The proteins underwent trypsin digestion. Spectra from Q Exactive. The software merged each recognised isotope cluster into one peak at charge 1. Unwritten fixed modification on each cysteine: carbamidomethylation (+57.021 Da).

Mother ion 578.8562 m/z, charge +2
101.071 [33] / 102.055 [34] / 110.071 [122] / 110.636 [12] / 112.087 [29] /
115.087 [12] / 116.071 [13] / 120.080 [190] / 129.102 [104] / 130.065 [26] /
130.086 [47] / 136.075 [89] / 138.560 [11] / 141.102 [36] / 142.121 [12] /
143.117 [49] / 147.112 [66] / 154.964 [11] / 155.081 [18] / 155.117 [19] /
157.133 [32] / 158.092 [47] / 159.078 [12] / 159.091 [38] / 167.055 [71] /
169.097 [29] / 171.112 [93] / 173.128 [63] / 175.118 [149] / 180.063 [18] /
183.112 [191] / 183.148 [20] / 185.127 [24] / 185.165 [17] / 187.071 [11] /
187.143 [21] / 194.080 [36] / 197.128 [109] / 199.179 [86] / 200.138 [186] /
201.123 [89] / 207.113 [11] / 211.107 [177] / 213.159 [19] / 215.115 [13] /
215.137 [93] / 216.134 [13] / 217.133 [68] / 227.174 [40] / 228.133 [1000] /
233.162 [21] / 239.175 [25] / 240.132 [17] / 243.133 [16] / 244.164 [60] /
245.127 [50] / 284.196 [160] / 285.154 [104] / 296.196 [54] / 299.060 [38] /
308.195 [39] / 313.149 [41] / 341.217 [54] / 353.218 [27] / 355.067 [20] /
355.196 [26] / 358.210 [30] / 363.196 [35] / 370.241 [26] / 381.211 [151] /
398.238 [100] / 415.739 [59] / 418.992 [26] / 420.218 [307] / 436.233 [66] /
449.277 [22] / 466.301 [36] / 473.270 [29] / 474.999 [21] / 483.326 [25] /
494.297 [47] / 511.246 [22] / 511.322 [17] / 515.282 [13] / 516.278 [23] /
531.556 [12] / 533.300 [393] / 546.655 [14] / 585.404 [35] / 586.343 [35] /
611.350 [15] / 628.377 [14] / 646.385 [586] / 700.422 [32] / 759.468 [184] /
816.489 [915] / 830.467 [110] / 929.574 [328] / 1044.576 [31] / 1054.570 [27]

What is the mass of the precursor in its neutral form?
The expression (m/z − 1.00728) × 2 evaluates to 1155.698 Da.

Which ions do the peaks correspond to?
* 175.12 = y1 +R
* 363.20 = y3 +ST
* 420.22 = y4 +G
* 533.30 = y5 +L
* 646.39 = y6 +I
* 759.47 = y7 +I
* 816.49 = y8 +G
* 929.57 = y9 +I
* 228.13 = b2 +LN
* 341.22 = b3 +I
* 398.24 = b4 +G
* 511.32 = b5 +I
* 158.09 = y1-17
* 516.28 = y5-17
* 628.38 = y6-18
* 211.11 = b2-17
* 381.21 = b4-17
* 494.30 = b5-17
* 200.14 = a2
* 370.24 = a4
* 483.33 = a5
* 143.12 = int. IG-28
* 171.11 = int. IG
* 199.18 = int. II-28
* 227.17 = int. II
* 284.20 = int. IGI
* 285.15 = int. NIG
* 112.09 = R-17 immonium

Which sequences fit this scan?
LNIGIILGSTR
Estimated probability: 99%